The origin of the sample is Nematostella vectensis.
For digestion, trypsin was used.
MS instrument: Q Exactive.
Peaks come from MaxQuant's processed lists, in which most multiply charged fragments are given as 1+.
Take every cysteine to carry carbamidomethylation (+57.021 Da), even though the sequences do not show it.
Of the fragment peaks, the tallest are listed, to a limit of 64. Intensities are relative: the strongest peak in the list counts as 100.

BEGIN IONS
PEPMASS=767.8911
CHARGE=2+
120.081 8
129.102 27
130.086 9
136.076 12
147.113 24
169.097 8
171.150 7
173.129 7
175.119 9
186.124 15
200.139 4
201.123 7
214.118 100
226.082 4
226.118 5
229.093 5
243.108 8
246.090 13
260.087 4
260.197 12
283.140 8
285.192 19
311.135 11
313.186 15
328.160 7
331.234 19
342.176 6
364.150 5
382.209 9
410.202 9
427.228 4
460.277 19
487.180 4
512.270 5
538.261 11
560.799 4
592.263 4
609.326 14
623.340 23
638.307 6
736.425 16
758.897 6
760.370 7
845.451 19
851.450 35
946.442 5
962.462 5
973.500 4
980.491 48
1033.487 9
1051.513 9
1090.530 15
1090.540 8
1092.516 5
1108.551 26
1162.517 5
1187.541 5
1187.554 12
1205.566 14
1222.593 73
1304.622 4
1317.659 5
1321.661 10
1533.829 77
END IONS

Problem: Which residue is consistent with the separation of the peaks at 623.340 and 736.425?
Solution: The two peaks differ by 113.085; this matches leucine or isoleucine (L/I), residue mass 113.084.

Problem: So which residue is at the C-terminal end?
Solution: Lysine (K)

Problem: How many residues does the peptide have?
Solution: Peptide length = 14 residues.

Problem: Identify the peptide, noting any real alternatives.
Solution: GGVVNQEDLYEALK
How sure: 99%

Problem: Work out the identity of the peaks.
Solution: 147.113 (y1 +K), 260.197 (y2 +L), 331.234 (y3 +A), 460.277 (y4 +E), 623.340 (y5 +Y), 736.425 (y6 +L), 851.450 (y7 +D), 980.491 (y8 +E), 1108.551 (y9 +Q), 1222.593 (y10 +N), 1321.661 (y11 +V), 214.118 (b3 +GGV), 313.186 (b4 +V), 427.228 (b5 +N), 129.102 (y1-H2O), 130.086 (y1-NH3), 1090.540 (y9-H2O), 1205.566 (y10-NH3), 410.202 (b5-NH3), 538.261 (b6-NH3), 186.124 (a3), 285.192 (a4), 243.108 (NQ internal), 342.176 (VNQ internal), 364.150 (YEA internal), 487.180 (NQED internal), 136.076 (imm. Y)

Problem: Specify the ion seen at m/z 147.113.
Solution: The peak at m/z 147.113 comes from y1, that is, the last residue (K), charge 1+.

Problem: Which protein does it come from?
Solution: Glyoxylate reductase/hydroxypyruvate reductase (NEMVEDRAFT_v1g185114, A7S382), residues 241 to 254.

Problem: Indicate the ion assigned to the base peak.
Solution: At m/z 214.118 the ion is b3, which denotes the first 3 residues (GGV), charge 1+.

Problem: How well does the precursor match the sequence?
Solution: We calculate m/z 767.8910, so the error is +0.1 ppm.